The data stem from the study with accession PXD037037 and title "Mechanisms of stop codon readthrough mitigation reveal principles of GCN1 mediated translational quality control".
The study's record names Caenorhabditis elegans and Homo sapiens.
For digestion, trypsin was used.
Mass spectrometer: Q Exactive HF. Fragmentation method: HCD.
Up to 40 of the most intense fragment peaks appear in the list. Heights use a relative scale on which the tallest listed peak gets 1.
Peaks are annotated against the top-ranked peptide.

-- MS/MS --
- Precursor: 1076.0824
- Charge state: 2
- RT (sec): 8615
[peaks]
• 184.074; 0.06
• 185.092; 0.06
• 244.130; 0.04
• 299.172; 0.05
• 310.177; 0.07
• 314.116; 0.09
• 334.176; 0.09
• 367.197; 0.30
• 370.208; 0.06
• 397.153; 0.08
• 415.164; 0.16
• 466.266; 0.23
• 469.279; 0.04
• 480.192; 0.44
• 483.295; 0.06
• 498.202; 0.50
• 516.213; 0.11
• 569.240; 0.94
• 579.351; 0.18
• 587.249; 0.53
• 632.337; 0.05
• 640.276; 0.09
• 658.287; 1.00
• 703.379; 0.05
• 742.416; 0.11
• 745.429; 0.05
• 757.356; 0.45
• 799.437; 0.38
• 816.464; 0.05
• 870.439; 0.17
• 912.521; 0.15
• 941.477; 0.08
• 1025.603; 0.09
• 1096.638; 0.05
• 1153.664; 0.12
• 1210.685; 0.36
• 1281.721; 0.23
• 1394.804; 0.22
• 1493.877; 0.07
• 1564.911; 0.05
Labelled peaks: y(2) at 310.177, y(3) at 367.197, y(4) at 466.266, y(5) at 579.351, y(6) at 742.416, y(7) at 799.437, y(8) at 912.521, y(9) at 1025.603, y(10) at 1096.638, y(11) at 1153.664, y(12) at 1210.685, y(13) at 1281.721, y(14) at 1394.804, y(15) at 1493.877, y(16) at 1564.911, b(3) at 314.116, b(4) at 415.164, b(5) at 516.213, b(6) at 587.249, b(7) at 658.287, b(8) at 757.356, b(9) at 870.439, b(10) at 941.477, b(4)-18 at 397.153, b(5)-18 at 498.202, b(6)-18 at 569.240, b(7)-18 at 640.276, int. TAA at 244.130, int. LAGG at 299.172, int. IGY at 334.176
Top candidate: C[Pyro-carbamidomethyl]VATTAAVLAGGALIGYLVGYK (likely, 70%)
Precursor neutral mass: 2150.150 Da